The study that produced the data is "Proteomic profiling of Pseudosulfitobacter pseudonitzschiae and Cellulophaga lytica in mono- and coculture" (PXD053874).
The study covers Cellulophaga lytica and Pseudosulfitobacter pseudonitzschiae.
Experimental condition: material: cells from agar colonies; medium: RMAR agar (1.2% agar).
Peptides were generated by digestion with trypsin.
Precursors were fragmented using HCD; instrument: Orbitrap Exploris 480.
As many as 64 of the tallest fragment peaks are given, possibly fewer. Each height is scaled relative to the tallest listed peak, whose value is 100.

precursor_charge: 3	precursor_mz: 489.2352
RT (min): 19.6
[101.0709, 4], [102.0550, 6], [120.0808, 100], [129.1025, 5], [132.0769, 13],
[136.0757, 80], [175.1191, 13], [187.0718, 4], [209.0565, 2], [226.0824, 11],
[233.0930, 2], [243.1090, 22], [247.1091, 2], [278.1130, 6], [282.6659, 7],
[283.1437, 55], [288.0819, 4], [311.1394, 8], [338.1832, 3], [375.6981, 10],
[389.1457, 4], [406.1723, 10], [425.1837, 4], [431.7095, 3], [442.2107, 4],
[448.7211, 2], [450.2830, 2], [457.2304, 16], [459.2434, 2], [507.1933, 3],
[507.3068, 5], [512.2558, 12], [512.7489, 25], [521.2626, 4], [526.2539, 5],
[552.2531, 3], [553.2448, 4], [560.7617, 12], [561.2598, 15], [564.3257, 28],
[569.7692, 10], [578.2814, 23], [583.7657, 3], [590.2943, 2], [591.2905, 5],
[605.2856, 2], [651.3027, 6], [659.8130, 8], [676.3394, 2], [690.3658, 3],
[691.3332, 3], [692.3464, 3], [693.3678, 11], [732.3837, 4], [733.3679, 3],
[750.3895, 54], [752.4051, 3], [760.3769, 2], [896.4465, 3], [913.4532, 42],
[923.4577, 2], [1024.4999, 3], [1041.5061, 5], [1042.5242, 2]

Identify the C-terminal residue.
That is arginine (R).

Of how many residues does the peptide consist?
The peptide has 12 residues.

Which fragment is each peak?
y1 175.1191
y3 450.2830
y4 507.3068
y5 564.3257
y5 2+ 282.6659
y6 693.3678
y7 750.3895
y7 2+ 375.6981
y8 913.4532
y8 2+ 457.2304
y9 1041.5061
y9 2+ 521.2626
y10 2+ 578.2814
y11 2+ 659.8130
b2 311.1394
b3 425.1837
b4 553.2448
y6-NH3 676.3394
y6-H2O 2+ 338.1832
y7-H2O 732.3837
y7-NH3 733.3679
y8-NH3 2+ 448.7211
y9-H2O 2+ 512.2558
y9-NH3 2+ 512.7489
y10-NH3 2+ 569.7692
y11-NH3 2+ 651.3027
a2 283.1437
internal GE 187.0718
internal NQ 243.1090
internal YN 278.1130
internal YNQ 406.1723
immonium Q 101.0709
immonium E 102.0550
immonium F 120.0808
immonium Y 136.0757

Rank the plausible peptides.
FYNQYGEGGFKR
Assignment confidence: 0.99
Other contenders: none in contention

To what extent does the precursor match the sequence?
By calculation the m/z is 489.2335, which means an error of +3.5 ppm.

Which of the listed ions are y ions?
y1, y3, y4, y5, y6, y7, y8, y9, y10 and y11.